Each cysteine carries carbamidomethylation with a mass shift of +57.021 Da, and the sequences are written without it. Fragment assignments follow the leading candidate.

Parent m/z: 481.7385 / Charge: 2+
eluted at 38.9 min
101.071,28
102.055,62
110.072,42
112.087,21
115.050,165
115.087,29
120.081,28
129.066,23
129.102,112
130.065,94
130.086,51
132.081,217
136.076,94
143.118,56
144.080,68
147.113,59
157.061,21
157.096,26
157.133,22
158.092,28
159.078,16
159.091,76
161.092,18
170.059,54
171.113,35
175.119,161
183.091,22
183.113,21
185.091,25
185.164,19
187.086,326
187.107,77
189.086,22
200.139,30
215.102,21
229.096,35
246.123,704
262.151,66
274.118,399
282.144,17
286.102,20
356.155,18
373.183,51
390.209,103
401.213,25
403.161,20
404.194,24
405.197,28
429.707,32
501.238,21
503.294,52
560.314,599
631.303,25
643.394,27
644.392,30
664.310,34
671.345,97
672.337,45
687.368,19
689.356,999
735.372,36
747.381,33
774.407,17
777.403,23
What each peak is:
175.119  y1 +R
262.151  y2 +S
390.209  y3 +Q
503.294  y4 +I
560.314  y5 +G
689.356  y6 +E
274.118  b2 +SW
403.161  b3 +E
158.092  y1-NH3
373.183  y3-NH3
671.345  y6-H2O
672.337  y6-NH3
429.707  y7-NH3(2+)
246.123  a2
143.118  internal GI-CO
171.113  internal GI
101.071  immonium Q
102.055  immonium E
112.087  immonium R-NH3
159.091  immonium W
Assignment: SWEGIQSR (firm)
Mods: none
Formula: C41H63N13O14
Calculated monoisotopic mass: 961.4617 Da
Mass error: +0.7 ppm
Matched intensity: 63%
Backbone bonds with an ion: 6 of 7
Observed mass: 961.462 Da

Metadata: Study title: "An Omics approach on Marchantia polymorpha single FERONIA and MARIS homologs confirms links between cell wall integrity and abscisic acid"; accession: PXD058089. The biological material was derived from Marchantia polymorpha. Conditions of this sample: run type: fraction series; material: thallus with rhizoids; pooled conditions: Tak-1, Tak-2, Mpfer-1, Mpmri-1; extract: strong cation exchange fractionation; fraction: SCX fraction 8. Digest: trypsin. Tandem mass spectra were obtained on Q Exactive Plus by means of HCD fragmentation.